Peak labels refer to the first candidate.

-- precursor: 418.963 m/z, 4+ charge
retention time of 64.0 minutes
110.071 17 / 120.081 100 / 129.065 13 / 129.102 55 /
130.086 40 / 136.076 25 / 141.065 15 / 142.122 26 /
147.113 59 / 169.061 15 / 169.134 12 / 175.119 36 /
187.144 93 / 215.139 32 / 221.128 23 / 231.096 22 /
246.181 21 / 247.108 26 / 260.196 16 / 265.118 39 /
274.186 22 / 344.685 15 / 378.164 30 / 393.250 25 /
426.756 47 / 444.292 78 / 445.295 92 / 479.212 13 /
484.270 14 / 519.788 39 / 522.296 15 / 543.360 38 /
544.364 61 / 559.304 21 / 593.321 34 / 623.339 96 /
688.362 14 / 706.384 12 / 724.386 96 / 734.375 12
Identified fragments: immonium H at 110.07 | immonium F at 120.08 | y1-H2O+ at 129.10 | y1-NH3+ at 130.09 | y1+ at 147.11 | b2-H2O+ at 169.06 | y3++ at 187.14 | y2+ at 260.20 | int. ETF at 378.16 | y7++ at 426.76 | y8++ at 484.27 | y9++ at 519.79 | y10++ at 593.32
Peptide: EGAETFADHREGILK
Probability: 99%
Modifications: none | Formula: C72H113N21O25 | Monoisotopic mass: 1671.8216 Da | Matched intensity: 38% | Backbone bonds with an ion: 7 of 14 | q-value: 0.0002 | From protein: Talin-1 (Tln1, P26039) | Organism: Mus musculus | Residues whose order the peaks leave open: E1-T5, H9-G12

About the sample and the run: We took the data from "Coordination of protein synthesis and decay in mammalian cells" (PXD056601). Biological source: Mus musculus. Protease: trypsin. MS instrument: Orbitrap Exploris 480 | fragmentation: HCD.